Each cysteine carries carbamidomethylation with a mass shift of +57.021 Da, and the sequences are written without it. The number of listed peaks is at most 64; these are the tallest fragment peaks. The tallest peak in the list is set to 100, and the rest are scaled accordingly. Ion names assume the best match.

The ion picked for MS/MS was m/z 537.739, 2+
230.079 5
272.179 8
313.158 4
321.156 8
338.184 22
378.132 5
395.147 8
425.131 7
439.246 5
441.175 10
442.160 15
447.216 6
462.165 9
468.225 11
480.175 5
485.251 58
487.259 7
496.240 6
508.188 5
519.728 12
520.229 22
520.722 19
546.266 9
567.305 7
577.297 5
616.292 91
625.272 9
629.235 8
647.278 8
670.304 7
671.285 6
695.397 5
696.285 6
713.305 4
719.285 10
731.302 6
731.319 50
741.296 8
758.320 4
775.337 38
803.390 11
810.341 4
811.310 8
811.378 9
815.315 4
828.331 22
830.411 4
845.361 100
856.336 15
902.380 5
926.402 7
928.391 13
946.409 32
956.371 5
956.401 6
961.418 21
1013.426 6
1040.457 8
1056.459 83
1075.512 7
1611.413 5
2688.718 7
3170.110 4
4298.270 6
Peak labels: 338.18 [y2 +YR], 485.25 [y3 +F], 616.29 [y4 +M], 731.32 [y5 +D], 845.36 [y6 +N], 946.41 [y7 +T], 321.16 [y2-17], 468.23 [y3-17], 713.31 [y5-18], 828.33 [y6-17], 928.39 [y7-18], 441.18 [b4-18], 442.16 [b4-17], 719.29 [b6-18], 230.08 [int(ND)], 462.17 [int(TNDM)], 508.19 [int(NDMF)]
Best hit: QTNDMFYR
Posterior probability: 99%
Runners-up: n/a
Elemental formula: C46H67N13O15S; Calculated monoisotopic mass: 1073.4600 Da; Intensity explained: 50%; Bonds covered: 6 of 7; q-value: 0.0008
Further peaks fit a co-eluting peptide: FDDEPHWK (2+, m/z 537.24): 378.13 [b3], 567.31 [y4], 811.38 [y6], 926.40 [y7]

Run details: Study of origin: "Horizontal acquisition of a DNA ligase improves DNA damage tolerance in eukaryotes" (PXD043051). The sample was prepared from Adineta vaga. Recorded for this sample: material: whole animal soluble protein extract. Protease: trypsin. Mass spectrometer used: timsTOF Pro.